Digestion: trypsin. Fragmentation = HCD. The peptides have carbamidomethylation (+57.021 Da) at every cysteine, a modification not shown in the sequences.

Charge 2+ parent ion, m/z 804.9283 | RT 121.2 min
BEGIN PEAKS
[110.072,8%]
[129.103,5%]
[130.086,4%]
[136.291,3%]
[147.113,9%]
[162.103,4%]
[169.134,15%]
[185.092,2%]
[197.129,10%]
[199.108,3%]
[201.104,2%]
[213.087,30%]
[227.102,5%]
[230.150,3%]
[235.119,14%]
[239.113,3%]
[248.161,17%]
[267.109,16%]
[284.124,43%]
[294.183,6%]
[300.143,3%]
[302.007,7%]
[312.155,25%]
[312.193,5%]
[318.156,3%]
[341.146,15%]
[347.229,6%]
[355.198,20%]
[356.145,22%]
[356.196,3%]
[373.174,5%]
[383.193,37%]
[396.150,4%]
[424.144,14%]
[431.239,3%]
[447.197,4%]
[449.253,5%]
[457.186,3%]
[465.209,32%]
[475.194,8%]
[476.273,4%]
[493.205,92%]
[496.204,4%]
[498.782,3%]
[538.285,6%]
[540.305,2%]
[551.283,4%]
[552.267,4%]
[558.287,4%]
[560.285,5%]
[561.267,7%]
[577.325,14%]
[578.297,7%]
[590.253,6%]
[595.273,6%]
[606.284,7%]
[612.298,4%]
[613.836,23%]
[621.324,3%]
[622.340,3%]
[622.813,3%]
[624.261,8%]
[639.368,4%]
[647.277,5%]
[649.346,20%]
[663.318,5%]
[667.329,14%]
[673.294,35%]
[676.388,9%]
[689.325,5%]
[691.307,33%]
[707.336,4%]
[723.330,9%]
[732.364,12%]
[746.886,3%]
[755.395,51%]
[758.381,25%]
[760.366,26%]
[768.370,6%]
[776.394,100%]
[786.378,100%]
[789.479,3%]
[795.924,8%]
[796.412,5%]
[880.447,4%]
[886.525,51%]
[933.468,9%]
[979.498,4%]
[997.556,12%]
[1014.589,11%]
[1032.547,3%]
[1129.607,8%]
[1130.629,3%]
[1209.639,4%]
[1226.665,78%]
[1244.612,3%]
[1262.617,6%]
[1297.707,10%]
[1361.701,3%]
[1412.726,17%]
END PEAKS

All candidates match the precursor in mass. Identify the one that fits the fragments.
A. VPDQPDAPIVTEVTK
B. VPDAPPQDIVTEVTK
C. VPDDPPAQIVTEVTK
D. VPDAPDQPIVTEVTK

D, namely VPDAPDQPIVTEVTK.

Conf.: 99%
Marked peaks: y1-H2O (129.103), y1-NH3 (130.086), y1 (147.113), a2 (169.134), b2 (197.129), y2-H2O (230.150), y2 (248.161), int. PDA (284.124), b3 (312.155), int. PDQ (341.146), y3 (347.229), a4 (355.198), b4 (383.193), y4 (476.273), int. PDAPD (496.204), int. PIVTE (540.305), int. PDQPI (551.283), y5 (577.325), b6 (595.273), y11(2+) (613.836), int. PDAPDQ (624.261), int. PIVTEV (639.368), y12(2+) (649.346), y6 (676.388), b7 (723.330), y14-NH3(2+) (746.886), y14(2+) (755.395), y7 (789.479), prec-H2O(2+) (795.924), prec-NH3(2+) (796.412), y8 (886.525), b9 (933.468), y9-NH3 (997.556), y9 (1014.589), b10 (1032.547), y10 (1129.607), y11-NH3 (1209.639), y11 (1226.665), b12-H2O (1244.612), b12 (1262.617), y12 (1297.707), b13 (1361.701), y13 (1412.726)